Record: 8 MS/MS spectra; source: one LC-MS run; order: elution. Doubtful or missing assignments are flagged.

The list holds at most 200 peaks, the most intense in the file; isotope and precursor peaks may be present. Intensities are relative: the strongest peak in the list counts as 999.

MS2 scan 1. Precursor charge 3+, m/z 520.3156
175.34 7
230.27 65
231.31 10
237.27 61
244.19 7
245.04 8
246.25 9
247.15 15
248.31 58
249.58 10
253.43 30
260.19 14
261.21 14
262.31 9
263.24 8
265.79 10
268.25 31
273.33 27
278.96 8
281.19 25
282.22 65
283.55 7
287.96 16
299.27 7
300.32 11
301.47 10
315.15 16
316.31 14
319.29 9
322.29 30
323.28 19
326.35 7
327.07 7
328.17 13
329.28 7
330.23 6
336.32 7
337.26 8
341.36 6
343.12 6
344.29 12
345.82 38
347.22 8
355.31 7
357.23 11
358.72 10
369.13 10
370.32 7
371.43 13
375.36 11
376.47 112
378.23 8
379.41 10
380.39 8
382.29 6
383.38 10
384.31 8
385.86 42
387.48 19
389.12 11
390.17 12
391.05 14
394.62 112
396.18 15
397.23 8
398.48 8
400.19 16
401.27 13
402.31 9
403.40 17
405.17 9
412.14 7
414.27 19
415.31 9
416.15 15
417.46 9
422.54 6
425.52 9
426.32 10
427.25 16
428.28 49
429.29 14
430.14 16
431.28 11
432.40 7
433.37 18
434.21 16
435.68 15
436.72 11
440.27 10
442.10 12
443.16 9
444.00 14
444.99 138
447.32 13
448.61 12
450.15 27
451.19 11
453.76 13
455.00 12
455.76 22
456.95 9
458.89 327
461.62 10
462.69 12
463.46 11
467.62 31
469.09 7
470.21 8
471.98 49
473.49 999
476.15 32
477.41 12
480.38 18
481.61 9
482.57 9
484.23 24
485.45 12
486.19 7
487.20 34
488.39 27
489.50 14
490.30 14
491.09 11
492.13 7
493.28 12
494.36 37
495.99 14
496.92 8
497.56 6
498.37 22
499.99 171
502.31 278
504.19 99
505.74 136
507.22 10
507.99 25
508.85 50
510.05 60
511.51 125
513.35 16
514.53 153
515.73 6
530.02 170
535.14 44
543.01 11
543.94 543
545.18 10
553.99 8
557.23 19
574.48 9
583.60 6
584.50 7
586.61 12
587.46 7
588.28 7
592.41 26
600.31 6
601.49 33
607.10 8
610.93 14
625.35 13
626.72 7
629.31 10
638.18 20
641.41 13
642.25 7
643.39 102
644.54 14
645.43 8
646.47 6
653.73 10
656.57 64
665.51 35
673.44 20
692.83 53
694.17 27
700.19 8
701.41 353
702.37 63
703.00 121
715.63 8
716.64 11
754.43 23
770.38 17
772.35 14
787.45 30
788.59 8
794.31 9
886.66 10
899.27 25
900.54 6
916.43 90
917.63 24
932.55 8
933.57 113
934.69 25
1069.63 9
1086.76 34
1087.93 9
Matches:
* [TMT6plex]-RSTVNEK[Acetyl]PK[TMT6plex] (99%)
Monoisotopic mass: 1557.9244 Da
Explained intensity: 35%
Order taken from the database: R1-N5
Fragment matches: 376.47 [y1], 473.49 [y2], 643.39 [y3], 394.62 [b5^2+], 916.43 [b6], 458.89 [b6^2+], 592.41 [b8^2+], 543.94 [y7^2+ or b7^2+], 514.53 [parent-H2O^3+], 644.54 [y3 iso1]

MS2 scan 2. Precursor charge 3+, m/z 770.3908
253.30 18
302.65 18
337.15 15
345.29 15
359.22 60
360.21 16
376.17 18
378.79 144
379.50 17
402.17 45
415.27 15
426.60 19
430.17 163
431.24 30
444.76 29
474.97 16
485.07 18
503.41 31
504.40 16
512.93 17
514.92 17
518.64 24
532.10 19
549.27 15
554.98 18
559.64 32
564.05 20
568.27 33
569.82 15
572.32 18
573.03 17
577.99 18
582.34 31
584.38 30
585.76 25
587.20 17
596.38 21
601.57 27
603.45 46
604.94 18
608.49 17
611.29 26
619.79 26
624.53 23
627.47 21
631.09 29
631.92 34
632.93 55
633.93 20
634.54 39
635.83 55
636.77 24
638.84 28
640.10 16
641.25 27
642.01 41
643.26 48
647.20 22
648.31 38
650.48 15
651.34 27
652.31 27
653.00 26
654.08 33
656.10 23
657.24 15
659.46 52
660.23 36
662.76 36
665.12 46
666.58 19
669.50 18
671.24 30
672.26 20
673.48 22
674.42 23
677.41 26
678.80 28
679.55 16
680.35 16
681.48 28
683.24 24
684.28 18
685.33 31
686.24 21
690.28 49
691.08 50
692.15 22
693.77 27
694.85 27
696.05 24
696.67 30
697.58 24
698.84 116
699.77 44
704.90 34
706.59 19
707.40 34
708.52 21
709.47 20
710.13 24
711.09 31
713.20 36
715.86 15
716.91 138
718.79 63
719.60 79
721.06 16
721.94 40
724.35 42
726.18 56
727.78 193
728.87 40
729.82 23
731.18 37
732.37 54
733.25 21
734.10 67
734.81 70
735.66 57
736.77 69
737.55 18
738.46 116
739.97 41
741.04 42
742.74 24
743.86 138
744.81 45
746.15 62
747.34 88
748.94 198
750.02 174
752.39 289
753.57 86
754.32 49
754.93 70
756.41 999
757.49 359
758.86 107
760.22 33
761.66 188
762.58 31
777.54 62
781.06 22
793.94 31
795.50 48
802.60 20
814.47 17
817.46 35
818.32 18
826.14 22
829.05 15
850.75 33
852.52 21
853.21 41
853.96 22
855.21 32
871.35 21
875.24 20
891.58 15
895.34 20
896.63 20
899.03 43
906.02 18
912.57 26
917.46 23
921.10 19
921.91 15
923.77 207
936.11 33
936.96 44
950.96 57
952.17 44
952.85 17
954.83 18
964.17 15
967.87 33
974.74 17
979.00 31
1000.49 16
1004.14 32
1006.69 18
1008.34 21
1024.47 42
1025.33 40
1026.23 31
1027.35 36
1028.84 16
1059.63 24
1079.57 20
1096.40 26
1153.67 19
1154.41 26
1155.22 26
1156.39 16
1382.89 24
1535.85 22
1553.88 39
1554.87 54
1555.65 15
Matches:
* [TMT6plex]-EAPGPNGATEEDGVPSK[Acetyl]VQR (99%)
Monoisotopic mass: 2308.1498 Da
Explained intensity: 28%
Order taken from the database: P3-G4, A8-T9, E10-D12, S16-R20
Fragment matches: 659.46 [y5], 756.41 [y6], 378.79 [y6^2+], 912.57 [y8], 359.22 [b1], 430.17 [b2], 584.38 [b4], 681.48 [b5], 795.50 [b6], 852.52 [b7], 1024.47 [b9], 727.78 [b13^2+], 738.46 [y6-H2O], 748.94 [y14-H2O^2+], 360.21 [b1 iso1], 431.24 [b2 iso1], 757.49 [y6 iso1]

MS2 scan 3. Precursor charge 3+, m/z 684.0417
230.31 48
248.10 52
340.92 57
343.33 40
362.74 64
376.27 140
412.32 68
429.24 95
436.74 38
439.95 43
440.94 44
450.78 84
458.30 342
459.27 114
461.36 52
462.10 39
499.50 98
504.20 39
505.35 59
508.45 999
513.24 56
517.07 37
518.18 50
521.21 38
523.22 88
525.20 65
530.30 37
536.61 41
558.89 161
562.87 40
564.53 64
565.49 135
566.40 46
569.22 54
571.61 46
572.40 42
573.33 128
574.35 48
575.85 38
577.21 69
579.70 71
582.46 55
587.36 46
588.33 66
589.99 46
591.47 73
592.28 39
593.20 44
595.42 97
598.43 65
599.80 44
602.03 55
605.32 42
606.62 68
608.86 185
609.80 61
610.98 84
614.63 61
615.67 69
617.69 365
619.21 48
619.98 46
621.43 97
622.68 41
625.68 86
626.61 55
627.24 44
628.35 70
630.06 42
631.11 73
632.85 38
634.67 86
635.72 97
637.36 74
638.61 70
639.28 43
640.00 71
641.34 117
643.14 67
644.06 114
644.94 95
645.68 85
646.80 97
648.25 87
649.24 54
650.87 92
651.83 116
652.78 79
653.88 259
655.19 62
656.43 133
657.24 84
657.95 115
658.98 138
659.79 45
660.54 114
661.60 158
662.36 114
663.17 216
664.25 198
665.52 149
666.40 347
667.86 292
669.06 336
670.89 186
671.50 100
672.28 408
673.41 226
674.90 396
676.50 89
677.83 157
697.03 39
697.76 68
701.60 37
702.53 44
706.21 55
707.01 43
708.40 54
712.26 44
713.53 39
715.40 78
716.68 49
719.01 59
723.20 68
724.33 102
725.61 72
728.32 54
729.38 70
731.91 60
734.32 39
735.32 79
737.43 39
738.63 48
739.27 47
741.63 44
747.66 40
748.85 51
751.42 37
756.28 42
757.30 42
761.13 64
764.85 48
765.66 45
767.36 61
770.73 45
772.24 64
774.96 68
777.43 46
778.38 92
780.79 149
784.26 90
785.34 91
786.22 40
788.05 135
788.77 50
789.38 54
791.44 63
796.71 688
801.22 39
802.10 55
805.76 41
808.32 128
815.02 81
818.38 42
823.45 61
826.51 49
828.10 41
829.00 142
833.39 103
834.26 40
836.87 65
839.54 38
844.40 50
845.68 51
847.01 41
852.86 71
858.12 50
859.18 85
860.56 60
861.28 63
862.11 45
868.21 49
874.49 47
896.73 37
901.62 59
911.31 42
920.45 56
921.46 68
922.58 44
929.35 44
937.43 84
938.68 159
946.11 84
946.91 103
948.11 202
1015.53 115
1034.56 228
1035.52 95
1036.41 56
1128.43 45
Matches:
* [TMT6plex]-IVGPQVVIFC[Carbamidomethyl]MHHQR (35%)
Fragment matches: 708.40 [y5], 1015.53 [y7], 508.45 [y7^2+], 343.33 [b1], 724.33 [b5], 823.45 [b6], 672.28 [b10^2+], 938.68 [b14^2+]

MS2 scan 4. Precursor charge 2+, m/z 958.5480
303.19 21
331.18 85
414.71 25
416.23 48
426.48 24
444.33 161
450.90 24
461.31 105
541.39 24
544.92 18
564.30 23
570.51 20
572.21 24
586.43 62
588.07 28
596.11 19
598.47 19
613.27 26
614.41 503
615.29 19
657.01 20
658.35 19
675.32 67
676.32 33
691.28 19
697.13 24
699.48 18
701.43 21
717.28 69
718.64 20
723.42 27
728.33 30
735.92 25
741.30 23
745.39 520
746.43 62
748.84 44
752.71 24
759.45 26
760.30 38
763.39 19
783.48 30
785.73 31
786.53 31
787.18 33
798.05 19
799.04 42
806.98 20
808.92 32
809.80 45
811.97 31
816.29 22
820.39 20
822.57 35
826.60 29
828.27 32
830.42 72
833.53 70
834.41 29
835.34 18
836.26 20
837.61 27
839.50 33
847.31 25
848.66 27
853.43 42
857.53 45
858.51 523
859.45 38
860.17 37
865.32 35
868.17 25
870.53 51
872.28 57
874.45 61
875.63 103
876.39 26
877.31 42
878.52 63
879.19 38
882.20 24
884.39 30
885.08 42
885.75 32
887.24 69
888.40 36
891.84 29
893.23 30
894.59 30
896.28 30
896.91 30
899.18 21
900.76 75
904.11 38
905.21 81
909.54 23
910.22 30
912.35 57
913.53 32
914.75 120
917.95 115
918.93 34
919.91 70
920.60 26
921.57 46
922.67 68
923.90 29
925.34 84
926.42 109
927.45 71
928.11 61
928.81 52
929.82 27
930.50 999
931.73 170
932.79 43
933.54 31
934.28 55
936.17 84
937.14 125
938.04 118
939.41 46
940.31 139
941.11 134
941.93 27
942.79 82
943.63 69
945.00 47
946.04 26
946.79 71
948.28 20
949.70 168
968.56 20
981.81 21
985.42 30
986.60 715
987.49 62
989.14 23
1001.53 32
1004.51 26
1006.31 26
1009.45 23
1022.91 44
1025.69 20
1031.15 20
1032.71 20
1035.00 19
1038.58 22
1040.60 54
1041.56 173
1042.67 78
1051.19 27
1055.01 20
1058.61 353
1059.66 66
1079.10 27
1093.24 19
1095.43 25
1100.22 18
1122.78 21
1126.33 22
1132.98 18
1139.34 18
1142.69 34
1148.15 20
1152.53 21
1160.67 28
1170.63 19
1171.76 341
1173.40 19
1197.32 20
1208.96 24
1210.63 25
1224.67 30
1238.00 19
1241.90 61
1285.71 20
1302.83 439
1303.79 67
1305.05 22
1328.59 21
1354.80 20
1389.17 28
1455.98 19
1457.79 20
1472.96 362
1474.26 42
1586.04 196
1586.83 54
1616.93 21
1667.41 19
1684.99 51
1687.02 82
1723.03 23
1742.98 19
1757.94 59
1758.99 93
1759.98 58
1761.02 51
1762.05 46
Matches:
* [TMT6plex]-TLK[Acetyl]MIQPSASGSLVGR (99%)
Monoisotopic mass: 1915.0764 Da
Explained intensity: 48%
Order taken from the database: T1-L2, S8-A9, S10-V14, G15-R16
Fragment matches: 675.32 [y7], 833.53 [y9], 930.50 [y10], 1058.61 [y11], 1171.76 [y12], 1302.83 [y13], 1472.96 [y14], 614.41 [b3], 745.39 [b4], 858.51 [b5], 986.60 [b6], 1684.99 [b14], 1040.60 [y11-H2O], 1041.56 [y11-NH3], 1224.67 [b9-NH3], 303.19 [a1], 331.18 [y3 or b1], 444.33 [y4 or b2], 1586.04 [y15 or b13], 949.70 [parent-H2O^2+], 615.29 [b3 iso1], 676.32 [y7 iso1], 834.41 [y9 iso1], 859.45 [b5 iso1], 987.49 [b6 iso1], 1042.67 [y11-NH3 iso1], 1059.66 [y11 iso1], 1303.79 [y13 iso1]

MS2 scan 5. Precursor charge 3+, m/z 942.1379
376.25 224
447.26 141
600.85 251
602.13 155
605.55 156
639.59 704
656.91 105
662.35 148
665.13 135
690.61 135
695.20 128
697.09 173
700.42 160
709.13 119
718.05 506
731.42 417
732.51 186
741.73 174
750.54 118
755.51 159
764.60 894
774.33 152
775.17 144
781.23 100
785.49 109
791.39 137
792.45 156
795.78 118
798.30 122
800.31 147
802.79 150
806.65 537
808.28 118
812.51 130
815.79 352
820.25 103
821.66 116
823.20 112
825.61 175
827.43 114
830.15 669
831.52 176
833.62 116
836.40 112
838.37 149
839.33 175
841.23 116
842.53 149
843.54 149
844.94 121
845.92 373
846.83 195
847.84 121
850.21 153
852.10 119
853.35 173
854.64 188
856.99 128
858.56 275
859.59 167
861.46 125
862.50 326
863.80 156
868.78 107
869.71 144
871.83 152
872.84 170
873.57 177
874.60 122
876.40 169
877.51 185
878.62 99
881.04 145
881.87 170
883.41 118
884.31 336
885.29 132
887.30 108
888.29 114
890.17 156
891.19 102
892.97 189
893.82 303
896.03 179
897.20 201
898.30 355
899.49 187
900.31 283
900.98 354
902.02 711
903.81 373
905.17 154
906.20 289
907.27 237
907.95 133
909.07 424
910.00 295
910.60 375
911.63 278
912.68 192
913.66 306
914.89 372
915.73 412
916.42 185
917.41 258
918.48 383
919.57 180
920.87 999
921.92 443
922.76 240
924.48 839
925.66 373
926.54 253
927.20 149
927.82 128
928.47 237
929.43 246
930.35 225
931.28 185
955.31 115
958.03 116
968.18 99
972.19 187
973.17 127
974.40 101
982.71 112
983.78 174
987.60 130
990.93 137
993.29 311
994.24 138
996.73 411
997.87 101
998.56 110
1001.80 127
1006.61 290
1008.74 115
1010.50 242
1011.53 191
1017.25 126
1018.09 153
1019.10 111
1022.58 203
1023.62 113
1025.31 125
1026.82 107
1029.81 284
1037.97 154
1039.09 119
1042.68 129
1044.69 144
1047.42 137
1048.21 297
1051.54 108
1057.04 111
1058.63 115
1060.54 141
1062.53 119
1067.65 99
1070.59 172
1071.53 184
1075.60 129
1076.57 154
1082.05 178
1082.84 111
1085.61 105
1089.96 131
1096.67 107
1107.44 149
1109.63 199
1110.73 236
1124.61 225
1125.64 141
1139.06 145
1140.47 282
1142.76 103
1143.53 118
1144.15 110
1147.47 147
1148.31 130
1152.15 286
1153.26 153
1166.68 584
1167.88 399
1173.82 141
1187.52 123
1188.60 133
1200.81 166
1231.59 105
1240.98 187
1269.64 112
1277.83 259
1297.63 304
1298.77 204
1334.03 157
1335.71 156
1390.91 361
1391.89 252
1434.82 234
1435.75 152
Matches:
* [TMT6plex]-DGLTDVYNK[Acetyl]IHMGSC[Carbamidomethyl]AENTAK[TMT6plex] (99%)
Monoisotopic mass: 2823.3937 Da
Explained intensity: 19%
Order taken from the database: D1-D5, V6-K9, N18-T19
Fragment matches: 376.25 [y1], 447.26 [y2], 662.35 [y4], 791.39 [y5], 862.50 [y6], 1022.58 [y7], 1109.63 [y8], 1166.68 [y9], 1297.63 [y10], 1434.82 [y11], 718.05 [y11^2+], 731.42 [b5], 1277.83 [b9], 639.59 [b9^2+], 1390.91 [b10], 764.60 [b11^2+], 830.15 [b12^2+], 902.02 [b14^2+], 732.51 [b5 iso1], 1023.62 [y7 iso1], 1298.77 [y10 iso1], 1391.89 [b10 iso1], 1435.75 [y11 iso1]

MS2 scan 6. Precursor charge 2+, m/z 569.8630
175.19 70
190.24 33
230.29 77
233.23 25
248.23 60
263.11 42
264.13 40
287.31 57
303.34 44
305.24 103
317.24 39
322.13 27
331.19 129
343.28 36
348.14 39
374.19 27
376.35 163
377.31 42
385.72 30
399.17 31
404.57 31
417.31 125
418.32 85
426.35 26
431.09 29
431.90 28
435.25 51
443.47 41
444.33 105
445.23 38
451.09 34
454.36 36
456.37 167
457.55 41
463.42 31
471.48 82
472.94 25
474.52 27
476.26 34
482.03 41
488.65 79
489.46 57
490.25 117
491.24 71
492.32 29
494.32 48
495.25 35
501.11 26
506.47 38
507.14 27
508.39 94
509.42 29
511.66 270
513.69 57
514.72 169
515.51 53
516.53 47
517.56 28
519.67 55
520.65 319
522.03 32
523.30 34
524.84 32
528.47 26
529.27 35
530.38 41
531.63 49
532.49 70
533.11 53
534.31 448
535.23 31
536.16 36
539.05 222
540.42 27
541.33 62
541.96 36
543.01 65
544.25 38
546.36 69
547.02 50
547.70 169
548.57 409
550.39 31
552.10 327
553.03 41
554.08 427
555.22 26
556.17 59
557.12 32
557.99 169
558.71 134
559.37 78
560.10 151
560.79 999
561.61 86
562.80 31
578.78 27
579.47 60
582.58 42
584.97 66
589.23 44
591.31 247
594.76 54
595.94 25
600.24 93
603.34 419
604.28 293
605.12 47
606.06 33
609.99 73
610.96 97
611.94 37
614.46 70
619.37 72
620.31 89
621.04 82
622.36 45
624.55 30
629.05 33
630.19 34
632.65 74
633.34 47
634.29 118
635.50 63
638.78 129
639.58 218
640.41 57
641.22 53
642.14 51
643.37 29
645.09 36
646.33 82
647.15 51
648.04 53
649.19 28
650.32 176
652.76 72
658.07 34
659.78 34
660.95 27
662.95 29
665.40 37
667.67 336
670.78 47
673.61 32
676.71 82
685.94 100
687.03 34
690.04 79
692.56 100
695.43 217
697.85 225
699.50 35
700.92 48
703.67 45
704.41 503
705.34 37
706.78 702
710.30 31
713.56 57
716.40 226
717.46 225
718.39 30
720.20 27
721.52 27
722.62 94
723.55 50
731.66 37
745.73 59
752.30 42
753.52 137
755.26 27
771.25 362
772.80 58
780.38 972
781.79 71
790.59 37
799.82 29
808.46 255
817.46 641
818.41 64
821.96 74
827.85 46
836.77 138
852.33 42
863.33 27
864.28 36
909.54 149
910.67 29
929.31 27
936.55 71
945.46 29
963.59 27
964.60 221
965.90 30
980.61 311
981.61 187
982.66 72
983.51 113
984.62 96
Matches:
* [TMT6plex]-TLFILFR (98%)
Monoisotopic mass: 1137.7113 Da
Explained intensity: 18%
Order taken from the database: none
Fragment matches: 322.13 [y2], 435.25 [y3], 695.43 [y5], 808.46 [y6], 331.19 [b1], 444.33 [b2], 591.31 [b3], 704.41 [b4], 817.46 [b5], 964.60 [b6], 417.31 [y3-H2O], 560.79 [parent-H2O^2+], 445.23 [b2 iso1], 705.34 [b4 iso1], 818.41 [b5 iso1]

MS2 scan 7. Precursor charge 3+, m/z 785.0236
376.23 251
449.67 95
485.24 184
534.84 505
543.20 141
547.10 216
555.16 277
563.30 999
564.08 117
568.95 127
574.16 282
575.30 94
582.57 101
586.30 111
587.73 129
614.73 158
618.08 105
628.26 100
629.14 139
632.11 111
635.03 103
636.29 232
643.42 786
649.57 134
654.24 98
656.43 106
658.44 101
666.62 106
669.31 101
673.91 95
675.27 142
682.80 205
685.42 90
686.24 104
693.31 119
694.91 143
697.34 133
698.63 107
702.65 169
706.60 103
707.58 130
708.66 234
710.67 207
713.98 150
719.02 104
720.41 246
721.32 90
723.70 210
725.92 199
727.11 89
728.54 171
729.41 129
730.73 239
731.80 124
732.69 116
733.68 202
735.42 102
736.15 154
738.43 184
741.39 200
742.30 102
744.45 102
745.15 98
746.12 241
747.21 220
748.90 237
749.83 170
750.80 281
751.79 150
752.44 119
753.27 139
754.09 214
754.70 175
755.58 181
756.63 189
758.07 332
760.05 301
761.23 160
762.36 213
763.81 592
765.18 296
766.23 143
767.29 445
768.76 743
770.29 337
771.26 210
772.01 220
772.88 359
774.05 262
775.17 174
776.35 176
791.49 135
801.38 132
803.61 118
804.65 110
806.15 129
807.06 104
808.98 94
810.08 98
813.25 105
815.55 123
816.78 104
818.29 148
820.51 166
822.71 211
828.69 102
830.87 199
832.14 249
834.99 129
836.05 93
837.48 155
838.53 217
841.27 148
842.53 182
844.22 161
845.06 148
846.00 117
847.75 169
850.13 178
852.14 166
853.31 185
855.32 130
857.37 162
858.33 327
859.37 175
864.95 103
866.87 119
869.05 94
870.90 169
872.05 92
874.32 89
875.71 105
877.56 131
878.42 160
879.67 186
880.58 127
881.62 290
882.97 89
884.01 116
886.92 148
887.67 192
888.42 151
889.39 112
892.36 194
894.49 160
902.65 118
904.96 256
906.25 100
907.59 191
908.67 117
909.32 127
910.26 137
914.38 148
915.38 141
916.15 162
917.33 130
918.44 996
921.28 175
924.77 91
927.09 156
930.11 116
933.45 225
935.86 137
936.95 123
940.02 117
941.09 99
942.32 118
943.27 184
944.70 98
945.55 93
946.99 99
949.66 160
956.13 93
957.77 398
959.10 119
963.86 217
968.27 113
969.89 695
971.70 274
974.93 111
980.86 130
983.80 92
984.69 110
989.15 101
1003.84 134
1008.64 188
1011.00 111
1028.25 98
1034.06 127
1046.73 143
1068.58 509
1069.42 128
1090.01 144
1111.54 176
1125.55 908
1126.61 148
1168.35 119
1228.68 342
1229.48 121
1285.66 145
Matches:
* [TMT6plex]-YGWFWVC[Carbamidomethyl]PGGGDIC[Carbamidomethyl]MYR (90%)
Monoisotopic mass: 2352.0481 Da
Explained intensity: 12%
Order taken from the database: Y1-V6, P8-G10, D12-R17
Fragment matches: 857.37 [y6], 914.38 [y7], 1125.55 [y10], 563.30 [y10^2+], 1285.66 [y11], 643.42 [y11^2+], 1068.58 [b6], 1228.68 [b7], 1069.42 [b6 iso1], 1126.61 [y10 iso1], 1229.48 [b7 iso1]

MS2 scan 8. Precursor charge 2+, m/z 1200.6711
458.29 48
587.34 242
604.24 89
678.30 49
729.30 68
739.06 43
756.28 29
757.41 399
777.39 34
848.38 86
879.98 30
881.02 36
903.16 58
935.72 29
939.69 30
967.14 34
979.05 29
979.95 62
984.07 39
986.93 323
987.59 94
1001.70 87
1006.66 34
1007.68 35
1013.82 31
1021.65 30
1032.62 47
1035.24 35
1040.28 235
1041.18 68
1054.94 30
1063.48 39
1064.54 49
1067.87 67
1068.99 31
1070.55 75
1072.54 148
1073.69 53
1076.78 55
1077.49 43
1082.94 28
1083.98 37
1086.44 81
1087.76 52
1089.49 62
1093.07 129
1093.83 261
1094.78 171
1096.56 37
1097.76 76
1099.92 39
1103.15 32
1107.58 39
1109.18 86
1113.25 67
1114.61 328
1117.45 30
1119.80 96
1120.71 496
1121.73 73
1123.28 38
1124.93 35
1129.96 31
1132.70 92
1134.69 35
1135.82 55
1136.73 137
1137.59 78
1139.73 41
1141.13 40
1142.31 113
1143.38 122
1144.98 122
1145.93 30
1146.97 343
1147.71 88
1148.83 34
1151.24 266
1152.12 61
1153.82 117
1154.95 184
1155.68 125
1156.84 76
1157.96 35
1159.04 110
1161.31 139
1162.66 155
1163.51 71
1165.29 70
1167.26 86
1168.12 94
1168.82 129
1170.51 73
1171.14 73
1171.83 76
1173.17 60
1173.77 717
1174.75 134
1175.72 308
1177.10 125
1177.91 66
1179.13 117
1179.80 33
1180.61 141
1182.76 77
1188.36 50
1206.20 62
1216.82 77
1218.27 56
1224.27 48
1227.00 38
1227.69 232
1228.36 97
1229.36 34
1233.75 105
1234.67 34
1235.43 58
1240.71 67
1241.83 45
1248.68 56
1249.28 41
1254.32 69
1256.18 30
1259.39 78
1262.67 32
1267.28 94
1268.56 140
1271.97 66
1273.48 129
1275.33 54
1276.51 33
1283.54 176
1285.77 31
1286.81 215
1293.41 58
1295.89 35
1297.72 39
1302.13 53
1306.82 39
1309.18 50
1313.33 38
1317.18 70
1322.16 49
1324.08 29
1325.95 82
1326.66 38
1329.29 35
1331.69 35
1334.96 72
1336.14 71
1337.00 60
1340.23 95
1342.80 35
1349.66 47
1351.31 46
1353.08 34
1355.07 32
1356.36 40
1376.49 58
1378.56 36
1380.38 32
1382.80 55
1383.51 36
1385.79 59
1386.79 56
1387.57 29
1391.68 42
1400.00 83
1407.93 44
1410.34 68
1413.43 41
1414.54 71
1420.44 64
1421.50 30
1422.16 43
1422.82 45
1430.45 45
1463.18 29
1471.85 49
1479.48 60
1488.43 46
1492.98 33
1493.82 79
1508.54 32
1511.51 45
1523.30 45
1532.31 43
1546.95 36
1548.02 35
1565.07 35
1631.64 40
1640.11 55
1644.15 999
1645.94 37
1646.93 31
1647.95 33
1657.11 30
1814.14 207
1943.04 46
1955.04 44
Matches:
* [TMT6plex]-DLEK[Acetyl]PFLLPVEAVYSVPGR (99%)
Monoisotopic mass: 2399.3303 Da
Explained intensity: 27%
Order taken from the database: D1-L2, P9-E11, Y14-S15, V16-R19
Fragment matches: 678.30 [y6], 777.39 [y7], 848.38 [y8], 1173.77 [y11], 1286.81 [y12], 1400.00 [y13], 1546.95 [y14], 1644.15 [y15], 1814.14 [y16], 1943.04 [y17], 458.29 [b2], 587.34 [b3], 757.41 [b4], 1001.70 [b6], 1114.61 [b7], 1227.69 [b8], 986.93 [b15^2+], 1155.68 [y11-H2O], 1306.82 [b9-H2O], 1156.84 [y11-H2O iso1], 1174.75 [y11 iso1], 1548.02 [y14 iso1]

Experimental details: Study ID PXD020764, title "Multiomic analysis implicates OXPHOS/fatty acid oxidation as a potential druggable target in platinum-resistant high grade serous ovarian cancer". This sample is of Homo sapiens origin. Paired high grade serous ovarian cancer cell lines taken from three patients before and after acquiring platinum resistance were treated with carboplatin (8 and 24 hours) or vehicle, in biological triplicate, and profiled by multiomics to find pathways linked to resistance. These runs are the acetylome of the cell lines, multiplexed as six TMT-10plex groups, each with a pooled bridge channel. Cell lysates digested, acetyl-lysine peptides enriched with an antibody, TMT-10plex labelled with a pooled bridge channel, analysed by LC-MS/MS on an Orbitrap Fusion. Experimental condition: material: cells; health: high grade serous ovarian cancer; extract: acetyl-lysine peptide enrichment (acetylome); multiplexed conditions: cell line pairs (platinum-sensitive and resistant), carboplatin 8 h, 24 h or vehicle, plus bridge channel. Proteins were subjected to digestion with trypsin. These are CID spectra acquired on Orbitrap Fusion. The fragment scans are low resolution (about ±0.5 m/z).